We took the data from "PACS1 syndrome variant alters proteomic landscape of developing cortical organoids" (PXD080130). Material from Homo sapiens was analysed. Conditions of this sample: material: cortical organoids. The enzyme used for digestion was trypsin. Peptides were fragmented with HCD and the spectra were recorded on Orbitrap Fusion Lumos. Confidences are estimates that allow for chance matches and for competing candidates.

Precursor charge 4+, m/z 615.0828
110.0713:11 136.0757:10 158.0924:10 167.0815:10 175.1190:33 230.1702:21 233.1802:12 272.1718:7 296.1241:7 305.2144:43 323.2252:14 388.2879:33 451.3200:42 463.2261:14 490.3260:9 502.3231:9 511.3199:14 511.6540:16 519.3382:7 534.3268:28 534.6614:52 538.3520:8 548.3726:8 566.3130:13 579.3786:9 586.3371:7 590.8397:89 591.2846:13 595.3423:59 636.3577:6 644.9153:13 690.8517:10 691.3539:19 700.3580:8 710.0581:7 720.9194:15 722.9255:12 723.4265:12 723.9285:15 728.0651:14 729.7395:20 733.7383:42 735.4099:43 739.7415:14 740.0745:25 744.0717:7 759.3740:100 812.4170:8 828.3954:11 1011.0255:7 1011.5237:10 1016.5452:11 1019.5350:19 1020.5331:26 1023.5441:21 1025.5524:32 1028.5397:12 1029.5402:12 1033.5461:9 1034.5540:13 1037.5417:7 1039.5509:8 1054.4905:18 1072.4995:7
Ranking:
1. [TMTpro]-K[TMTpro]LEGIRPES[Phospho]PAQGSGSR [90%]
Formula: C89[13C]14H176N27[15N]4O35P; Matched intensity: 25%; Bonds covered: 6 of 16; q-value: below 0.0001; Observed mass: 2456.302 Da
Annotated peaks:
158.0924  y1-17
175.1190  y1
305.2144  cleaved tag
463.2261  y5
490.3260  b3^2
511.3199  b8^3
511.6540  b8^3 M+1
591.2846  y6
644.9153  b6-17^2
690.8517  y14-98^2
759.3740  y8
828.3954  y9-98
1054.4905  y11-98